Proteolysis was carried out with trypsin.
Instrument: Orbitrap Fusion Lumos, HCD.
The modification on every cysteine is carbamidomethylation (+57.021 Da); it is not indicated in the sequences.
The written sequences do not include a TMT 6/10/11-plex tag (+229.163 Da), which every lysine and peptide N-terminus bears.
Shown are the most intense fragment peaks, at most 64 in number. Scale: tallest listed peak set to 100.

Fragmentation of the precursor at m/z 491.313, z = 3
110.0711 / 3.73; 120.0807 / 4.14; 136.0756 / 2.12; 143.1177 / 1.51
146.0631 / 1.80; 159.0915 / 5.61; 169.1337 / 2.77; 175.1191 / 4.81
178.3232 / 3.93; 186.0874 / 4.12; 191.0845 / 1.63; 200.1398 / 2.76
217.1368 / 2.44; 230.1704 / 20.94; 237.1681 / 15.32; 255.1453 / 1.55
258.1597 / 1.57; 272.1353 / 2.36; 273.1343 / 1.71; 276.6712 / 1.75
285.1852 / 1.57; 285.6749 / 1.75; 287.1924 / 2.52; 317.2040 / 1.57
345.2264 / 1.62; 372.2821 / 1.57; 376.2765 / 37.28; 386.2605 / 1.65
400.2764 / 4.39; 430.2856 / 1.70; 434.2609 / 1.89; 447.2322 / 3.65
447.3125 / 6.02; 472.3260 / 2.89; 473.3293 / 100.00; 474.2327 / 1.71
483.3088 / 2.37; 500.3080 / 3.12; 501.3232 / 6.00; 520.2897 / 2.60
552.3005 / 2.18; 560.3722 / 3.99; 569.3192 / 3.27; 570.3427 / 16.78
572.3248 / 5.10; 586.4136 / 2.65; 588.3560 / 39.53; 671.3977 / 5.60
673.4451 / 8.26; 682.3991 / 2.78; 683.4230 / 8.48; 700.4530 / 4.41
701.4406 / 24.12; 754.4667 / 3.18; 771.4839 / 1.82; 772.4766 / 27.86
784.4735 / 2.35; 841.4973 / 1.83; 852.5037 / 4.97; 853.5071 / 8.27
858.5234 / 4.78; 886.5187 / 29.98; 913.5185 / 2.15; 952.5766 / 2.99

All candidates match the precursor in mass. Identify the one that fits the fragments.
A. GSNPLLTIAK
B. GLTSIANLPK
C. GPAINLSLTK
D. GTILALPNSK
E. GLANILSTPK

B, which is GLTSIANLPK. Matches among the b and y ions: 3 for A, 12 for B, 3 for C, 4 for D and 6 for E.

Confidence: firm
Fragment matches: 473.33 y2, 588.36 b4, 376.28 y1, 886.52 b7, 772.48 b6, 701.44 b5, 230.17 tag ion, 570.34 b4-H2O, 237.17 y2^2+, 683.42 b5-H2O, 673.45 a5, 501.32 b3, 858.52 a7, 700.45 y4, 400.28 b2, 186.09 int AN, 754.47 b6-H2O, 586.41 y3, 287.19 b1, 483.31 b3-H2O, 372.28 a2